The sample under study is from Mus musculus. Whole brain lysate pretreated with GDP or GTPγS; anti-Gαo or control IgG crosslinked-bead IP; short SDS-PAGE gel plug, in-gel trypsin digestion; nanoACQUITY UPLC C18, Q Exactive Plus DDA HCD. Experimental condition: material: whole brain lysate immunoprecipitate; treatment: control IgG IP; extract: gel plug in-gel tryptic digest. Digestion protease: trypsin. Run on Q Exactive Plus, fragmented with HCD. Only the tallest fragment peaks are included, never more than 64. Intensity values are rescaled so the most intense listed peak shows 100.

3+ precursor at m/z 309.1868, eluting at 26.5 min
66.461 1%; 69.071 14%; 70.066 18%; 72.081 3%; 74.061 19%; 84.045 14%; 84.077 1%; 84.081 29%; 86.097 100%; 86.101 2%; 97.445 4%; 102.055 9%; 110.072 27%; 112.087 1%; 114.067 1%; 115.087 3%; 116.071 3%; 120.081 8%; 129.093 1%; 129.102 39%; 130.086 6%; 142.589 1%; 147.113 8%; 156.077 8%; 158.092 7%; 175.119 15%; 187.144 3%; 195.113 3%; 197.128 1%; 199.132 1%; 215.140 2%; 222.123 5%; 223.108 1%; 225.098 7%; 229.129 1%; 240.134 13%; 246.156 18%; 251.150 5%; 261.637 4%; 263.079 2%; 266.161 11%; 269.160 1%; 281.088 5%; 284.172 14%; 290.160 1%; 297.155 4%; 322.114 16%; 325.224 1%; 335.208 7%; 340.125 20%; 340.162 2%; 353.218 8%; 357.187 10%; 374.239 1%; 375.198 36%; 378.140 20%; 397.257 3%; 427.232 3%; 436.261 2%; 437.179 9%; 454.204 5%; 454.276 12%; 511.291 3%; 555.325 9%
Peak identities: y1 +K at 147.113 | y1^2 at 74.061 | y2 +H at 284.172 | y2^2 at 142.589 | y3 +L at 397.257 | y3^2 at 199.132 | y4 +G at 454.276 | y5 +T at 555.325 | y1-H2O at 129.102 | y1-NH3 at 130.086 | y2-H2O at 266.161 | y5-H2O^2 at 269.160 | b2-H2O at 240.134 | b3-H2O at 353.218 | b5-H2O at 511.291 | a1 at 102.055 | E-H2O immonium at 84.045 | K-NH3 immonium at 84.081 | L/I immonium at 86.097 | H immonium at 110.072
Peptide: EKLTGLHK
Reliability: secure, 99%
Close rivals: none
Molecular formula: C41H72N12O12
Error: -0.7 ppm
Share of listed intensity explained: 53%
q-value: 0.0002
Protein's organism: Mus musculus